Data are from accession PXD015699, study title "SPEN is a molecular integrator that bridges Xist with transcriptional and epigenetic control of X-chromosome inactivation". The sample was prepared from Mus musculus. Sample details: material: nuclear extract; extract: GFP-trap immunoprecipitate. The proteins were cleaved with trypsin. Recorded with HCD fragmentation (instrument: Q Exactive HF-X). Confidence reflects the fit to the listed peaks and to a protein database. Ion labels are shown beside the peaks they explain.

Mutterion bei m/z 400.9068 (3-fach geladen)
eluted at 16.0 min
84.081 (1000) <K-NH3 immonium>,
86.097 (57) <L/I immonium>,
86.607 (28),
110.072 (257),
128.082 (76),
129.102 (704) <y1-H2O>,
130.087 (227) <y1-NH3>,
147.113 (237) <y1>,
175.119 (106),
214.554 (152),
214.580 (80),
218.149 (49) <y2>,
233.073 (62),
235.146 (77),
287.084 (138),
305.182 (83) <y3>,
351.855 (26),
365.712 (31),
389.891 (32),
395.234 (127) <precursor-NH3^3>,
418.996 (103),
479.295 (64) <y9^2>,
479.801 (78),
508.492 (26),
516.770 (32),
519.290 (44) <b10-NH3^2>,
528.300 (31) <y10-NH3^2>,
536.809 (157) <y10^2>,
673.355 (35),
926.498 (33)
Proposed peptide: KDKSRAPISAK
ID confidence: firm
Calculated mass: 1199.6986 Da
Measured neutral mass: 1199.699 Da
Residues whose order the peaks leave open: K3-I8